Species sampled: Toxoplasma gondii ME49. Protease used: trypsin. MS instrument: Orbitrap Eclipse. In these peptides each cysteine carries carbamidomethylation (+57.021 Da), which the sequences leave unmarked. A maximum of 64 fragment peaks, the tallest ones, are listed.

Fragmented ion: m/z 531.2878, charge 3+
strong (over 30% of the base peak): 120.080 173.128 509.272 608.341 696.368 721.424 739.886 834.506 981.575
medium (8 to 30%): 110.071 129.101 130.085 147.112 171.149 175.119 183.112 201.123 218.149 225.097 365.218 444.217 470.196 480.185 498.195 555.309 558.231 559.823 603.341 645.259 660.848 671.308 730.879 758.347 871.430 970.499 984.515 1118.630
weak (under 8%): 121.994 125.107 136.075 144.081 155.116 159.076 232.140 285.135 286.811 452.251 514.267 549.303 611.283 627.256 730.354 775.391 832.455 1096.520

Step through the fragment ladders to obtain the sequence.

Charge 3+ and m/z 531.2878 put the neutral mass of the precursor at 1590.842 Da.

y ladder from the C-terminus, baseline water + proton = 19.018:
y1 147.112: +128.094 = K
y2 218.149: +71.037 = A
y3 365.218: +147.069 = F
y4 452.251: +87.033 = S
y5 509.272: +57.021 = G
y6 608.341: +99.069 = V
y7 721.424: +113.083 = L/I
y8 834.506: +113.082 = L/I
y9 981.575: +147.069 = F
y10 1118.630: +137.055 = H
From the last y ion to the intact peptide (MH+): 473.22 = a gap (residues unknown)

b fragments, read from the N-terminus, starting with one proton (1.007):
b2 201.123: +200.116 = tentatively L/I + S, or T + V, order unknown
b? 611.283: +410.160 = a gap (residues unknown)
b? 758.347: +147.064 = F
b? 871.430: +113.083 = L/I
b? 984.515: +113.085 = L/I

b 201.123 plus y 1118.630 differs from the neutral mass plus two protons by 273.10 = tentatively C(+57.02) + L/I, or S + W, order unknown

Together the steps give (200.116 Da)(273.10 Da)HFLLVGSFAK, with each open stretch written as its mass. Read L as L or I.

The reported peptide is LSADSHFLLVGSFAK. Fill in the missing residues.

LS weighs 200.116, for the gap of 200.116.
ADS weighs 273.096, for the gap of 273.10.
Total: 1590.841 Da calculated, 1590.842 Da from the precursor.

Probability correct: 0.99
Matched peaks: y1 (147.112), y2 (218.149), y3 (365.218), y3++ (183.112), y4 (452.251), y5 (509.272), y6 (608.341), y7 (721.424), y8 (834.506), y9 (981.575), y10 (1118.630), y10++ (559.823), y11++ (603.341), y12++ (660.848), y13++ (696.368), y14++ (739.886), b2 (201.123), b6 (611.283), b7 (758.347), b8 (871.430), b9 (984.515), y1-H2O (129.101), y1-NH3 (130.085), y14-H2O++ (730.879), a2 (173.128), a7 (730.354), SA internal (159.076), SH internal (225.097), HF internal (285.135), imm H (110.071), imm F (120.080)